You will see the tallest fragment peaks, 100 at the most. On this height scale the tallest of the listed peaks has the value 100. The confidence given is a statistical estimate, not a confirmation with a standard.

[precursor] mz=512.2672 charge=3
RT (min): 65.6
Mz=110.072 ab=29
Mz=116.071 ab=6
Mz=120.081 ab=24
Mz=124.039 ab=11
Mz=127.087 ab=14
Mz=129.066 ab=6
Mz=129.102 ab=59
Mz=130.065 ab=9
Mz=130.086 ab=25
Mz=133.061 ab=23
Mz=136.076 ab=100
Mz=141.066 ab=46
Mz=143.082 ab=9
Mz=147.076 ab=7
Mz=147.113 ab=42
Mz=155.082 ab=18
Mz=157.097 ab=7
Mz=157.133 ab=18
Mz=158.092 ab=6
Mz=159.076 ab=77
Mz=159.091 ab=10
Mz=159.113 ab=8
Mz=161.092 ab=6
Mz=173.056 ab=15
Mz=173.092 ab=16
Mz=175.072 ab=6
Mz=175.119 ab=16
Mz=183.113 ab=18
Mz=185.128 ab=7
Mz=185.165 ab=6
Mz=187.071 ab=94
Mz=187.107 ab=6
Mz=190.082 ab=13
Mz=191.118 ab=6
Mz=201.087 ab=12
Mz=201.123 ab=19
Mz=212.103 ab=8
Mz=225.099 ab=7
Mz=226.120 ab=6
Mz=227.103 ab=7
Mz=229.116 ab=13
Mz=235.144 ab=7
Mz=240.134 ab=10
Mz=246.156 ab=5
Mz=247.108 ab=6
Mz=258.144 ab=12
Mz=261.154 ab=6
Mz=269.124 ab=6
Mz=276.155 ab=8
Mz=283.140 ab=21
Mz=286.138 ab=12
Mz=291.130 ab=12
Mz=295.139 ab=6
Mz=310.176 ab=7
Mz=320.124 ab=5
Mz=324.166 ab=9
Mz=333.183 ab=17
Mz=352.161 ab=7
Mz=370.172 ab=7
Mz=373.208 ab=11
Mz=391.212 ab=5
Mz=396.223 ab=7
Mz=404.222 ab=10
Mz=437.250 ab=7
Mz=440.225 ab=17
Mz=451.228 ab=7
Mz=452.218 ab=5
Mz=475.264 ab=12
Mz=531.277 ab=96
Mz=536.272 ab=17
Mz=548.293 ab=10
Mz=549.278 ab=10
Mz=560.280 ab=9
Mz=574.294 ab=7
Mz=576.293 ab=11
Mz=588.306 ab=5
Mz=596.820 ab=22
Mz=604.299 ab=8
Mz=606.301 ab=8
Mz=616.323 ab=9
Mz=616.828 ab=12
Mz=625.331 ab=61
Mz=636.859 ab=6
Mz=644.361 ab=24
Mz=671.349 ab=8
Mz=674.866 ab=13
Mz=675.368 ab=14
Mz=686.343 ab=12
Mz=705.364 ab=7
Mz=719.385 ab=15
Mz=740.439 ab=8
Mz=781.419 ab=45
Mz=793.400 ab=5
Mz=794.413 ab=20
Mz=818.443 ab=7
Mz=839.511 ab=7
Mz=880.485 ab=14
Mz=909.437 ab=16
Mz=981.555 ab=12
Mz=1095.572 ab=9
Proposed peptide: GEVGPNTVHIPTGEK
Probability correct: 99%
Mods: none; Monoisotopic mass: 1533.7787 Da; Explained intensity: 51%; Bonds covered: 10 of 14; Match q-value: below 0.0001; Neutral mass: 1533.780 Da
Assigned peaks: 147.113 = y1, 276.155 = y2, 531.277 = y5, 644.361 = y6, 781.419 = y7, 391.212 = y7 2+, 880.485 = y8, 1095.572 = y10, 548.293 = y10 2+, 596.820 = y11 2+, 625.331 = y12 2+, 674.866 = y13 2+, 187.071 = b2, 286.138 = b3, 129.102 = y1-H2O, 130.086 = y1-NH3, 588.306 = y11-NH3 2+, 616.323 = y12-H2O 2+, 159.076 = a2, 258.144 = a3, 127.087 = int(GP-CO), 155.082 = int(GP), 157.097 = int(VG), 183.113 = int(TV-H2O), 201.123 = int(TV), 212.103 = int(PN), 229.116 = int(EV), 269.124 = int(GPN), 370.172 = int(GPNT), 549.278 = int(PNTVH), 110.072 = Imm-H, 616.828 = y12-H2O 2+ isotope, 675.368 = y13 2+ isotope

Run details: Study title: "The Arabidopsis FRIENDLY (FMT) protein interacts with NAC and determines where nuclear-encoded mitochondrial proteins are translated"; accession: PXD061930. The sample was taken from Arabidopsis thaliana. Sample conditions: material: seedlings; time: 8 days growth, 6 h biotin labelling; medium: liquid medium; extract: streptavidin-purified biotinylated proteins, on-bead trypsin digest. Digestion: trypsin. Instrument used: Q Exactive Plus.